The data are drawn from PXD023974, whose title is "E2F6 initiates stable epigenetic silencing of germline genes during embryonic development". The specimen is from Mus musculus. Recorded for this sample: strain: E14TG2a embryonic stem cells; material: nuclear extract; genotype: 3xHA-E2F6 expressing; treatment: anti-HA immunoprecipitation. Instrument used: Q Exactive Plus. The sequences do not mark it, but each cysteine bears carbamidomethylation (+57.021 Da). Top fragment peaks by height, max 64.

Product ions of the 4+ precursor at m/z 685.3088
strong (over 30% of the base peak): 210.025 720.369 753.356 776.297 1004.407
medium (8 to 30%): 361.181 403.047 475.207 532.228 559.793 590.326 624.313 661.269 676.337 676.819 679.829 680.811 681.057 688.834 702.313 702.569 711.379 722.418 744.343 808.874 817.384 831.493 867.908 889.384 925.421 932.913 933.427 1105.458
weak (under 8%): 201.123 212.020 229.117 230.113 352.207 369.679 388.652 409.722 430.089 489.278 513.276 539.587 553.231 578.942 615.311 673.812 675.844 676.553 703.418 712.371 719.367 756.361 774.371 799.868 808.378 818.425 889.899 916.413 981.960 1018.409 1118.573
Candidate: RGTCGEDLDTQEEEGKDDLTKGER
ID confidence: very strong, 99%
Theoretical neutral mass: 2737.2097 Da | Error: -1.3 ppm | Protein match: G patch domain-containing protein 4 (Gpatch4, Q3TFK5) | Location: 330-353 | Taxon: Mus musculus | Observed mass: 2737.206 Da
Ions assigned: y3 = 361.181; y4 = 489.278; y5 = 590.326; y6^2 = 352.207; y7 = 818.425; y7^2 = 409.722; y10 = 1118.573; y10^2 = 559.793; y11^2 = 624.313; y12^2 = 688.834; y13^2 = 753.356; y14^2 = 817.384; y15^2 = 867.908; y15^3 = 578.942; y16^2 = 925.421; y17^2 = 981.960; b4 = 475.207; b5 = 532.228; b6 = 661.269; b7 = 776.297; b7^2 = 388.652; b8 = 889.384; b9 = 1004.407; b10 = 1105.458; b10^2 = 553.231; b18^2 = 1018.409; y11-H2O^2 = 615.311; y12-H2O^2 = 679.829; y13-H2O^2 = 744.343; y14-H2O^2 = 808.378; y14-NH3^2 = 808.874; precursor-H2O^4 = 680.811; precursor-NH3^4 = 681.057; int DL-CO = 201.123; int DL = 229.117; int TQ = 230.113